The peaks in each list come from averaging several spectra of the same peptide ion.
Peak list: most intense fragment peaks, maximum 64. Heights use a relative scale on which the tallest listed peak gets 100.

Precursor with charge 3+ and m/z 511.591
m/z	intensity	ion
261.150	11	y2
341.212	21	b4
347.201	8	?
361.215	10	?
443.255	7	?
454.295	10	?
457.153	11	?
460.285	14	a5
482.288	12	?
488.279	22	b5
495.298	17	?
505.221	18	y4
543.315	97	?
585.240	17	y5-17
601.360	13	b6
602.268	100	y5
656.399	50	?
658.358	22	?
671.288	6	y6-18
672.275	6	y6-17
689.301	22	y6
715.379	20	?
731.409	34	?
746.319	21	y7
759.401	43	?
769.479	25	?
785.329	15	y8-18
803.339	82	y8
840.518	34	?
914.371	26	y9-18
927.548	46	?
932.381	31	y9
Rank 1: VLGAFLEGGSPDENK
Assignment confidence: 99%
Modified residues: none | Elemental formula: C67H105N17O24 | Bond coverage: 9 of 14

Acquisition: Organism(s): Zea mays. MS/MS fragmentation: CID.